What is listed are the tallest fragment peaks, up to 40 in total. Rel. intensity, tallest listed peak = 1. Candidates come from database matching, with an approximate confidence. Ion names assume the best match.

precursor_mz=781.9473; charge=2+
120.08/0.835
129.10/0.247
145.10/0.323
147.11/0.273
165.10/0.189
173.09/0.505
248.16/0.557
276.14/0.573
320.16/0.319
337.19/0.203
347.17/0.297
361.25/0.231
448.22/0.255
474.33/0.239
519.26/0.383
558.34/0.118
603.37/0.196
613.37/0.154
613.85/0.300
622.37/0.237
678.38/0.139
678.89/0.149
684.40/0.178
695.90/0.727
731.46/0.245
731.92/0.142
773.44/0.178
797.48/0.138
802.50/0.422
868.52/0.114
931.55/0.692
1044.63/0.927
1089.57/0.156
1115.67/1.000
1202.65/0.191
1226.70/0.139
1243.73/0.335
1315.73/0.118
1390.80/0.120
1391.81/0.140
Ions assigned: y1 at 147.11, y2 at 248.16, y3 at 361.25, y4 at 474.33, y5 at 603.37, y7 at 802.50, y8 at 931.55, y9 at 1044.63, y10 at 1115.67, y10^2 at 558.34, y11 at 1243.73, y11^2 at 622.37, y12 at 1390.80, y12^2 at 695.90, b2 at 173.09, b3 at 320.16, b4 at 448.22, b5 at 519.26, b11 at 1202.65, b12 at 1315.73, y1-18 at 129.10, y11-17 at 1226.70, y11-18^2 at 613.37, y11-17^2 at 613.85, a2 at 145.10, p-17^2 at 773.44, internal FQ at 276.14, internal AFQ at 347.17, F immonium at 120.08, y12 isotope at 1391.81
Hits:
#1 TAFQALEAKELLTK (0.99)
Modified residues: none | Theoretical neutral mass: 1561.8716 Da | Precursor mass error: +5.4 ppm | Matched intensity: 87% | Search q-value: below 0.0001 | Protein match: Small ribosomal subunit protein eS19 (rps19e, Q6M0W2) | Precursor neutral mass: 1561.880 Da | Order not fixed by the main ion series: T1-A2, A8-K9

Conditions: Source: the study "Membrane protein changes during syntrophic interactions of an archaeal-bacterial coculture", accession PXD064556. The study's record names Nitratidesulfovibrio vulgaris str. Hildenborough and Methanococcus maripaludis S2. The sample: treatment: monoculture; material: whole cells; medium: CCMA medium, anaerobic, 37 °C; time: stationary phase. The protein sample was treated with trypsin for digestion. Setup: Orbitrap Exploris 480, HCD.